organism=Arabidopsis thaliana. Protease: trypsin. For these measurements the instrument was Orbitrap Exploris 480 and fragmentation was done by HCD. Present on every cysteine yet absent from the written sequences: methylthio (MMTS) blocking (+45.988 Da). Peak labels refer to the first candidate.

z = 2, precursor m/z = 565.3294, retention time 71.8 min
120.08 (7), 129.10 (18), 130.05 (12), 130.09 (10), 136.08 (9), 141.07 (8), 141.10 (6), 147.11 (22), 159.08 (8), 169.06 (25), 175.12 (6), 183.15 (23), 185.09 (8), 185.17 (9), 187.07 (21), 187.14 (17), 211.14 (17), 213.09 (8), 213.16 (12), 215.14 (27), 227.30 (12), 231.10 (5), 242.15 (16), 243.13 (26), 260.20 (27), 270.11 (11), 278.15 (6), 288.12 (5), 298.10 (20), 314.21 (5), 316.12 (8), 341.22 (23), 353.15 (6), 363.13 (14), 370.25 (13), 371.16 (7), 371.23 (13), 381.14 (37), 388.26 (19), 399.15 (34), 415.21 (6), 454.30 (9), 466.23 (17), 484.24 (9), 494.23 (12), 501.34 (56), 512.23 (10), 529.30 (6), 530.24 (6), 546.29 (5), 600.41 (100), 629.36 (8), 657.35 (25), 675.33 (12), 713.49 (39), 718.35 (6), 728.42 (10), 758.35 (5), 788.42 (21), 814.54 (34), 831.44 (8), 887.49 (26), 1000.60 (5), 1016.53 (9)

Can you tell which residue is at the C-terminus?
Lysine, symbol K.

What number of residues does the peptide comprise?
Its length is 10 residues.

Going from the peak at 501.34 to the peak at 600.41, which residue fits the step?
The residue mass of valine (V) is 99.07, which matches the gap of 99.07.

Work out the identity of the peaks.
147.11 y1 +K | 260.20 y2 +L | 388.26 y3 +Q | 501.34 y4 +L | 600.41 y5 +V | 713.49 y6 +I | 814.54 y7 +T | 1000.60 y9 +GE | 187.07 b2 +EG | 316.12 b3 +E | 530.24 b5 +TI | 129.10 y1-18 | 130.09 y1-17 | 370.25 y3-18 | 371.23 y3-17 | 169.06 b2-18 | 298.10 b3-18 | 399.15 b4-18 | 512.23 b5-18 | 159.08 a2 | 288.12 a3 | 185.17 IV-28 internal | 187.14 TI-28 internal | 213.09 ET-18 internal | 213.16 IV internal | 215.14 TI internal | 231.10 ET internal | 242.15 LQ internal | 314.21 TIV internal | 341.22 VLQ internal | 454.30 IVLQ internal

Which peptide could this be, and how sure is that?
EGETIVLQLK 0.99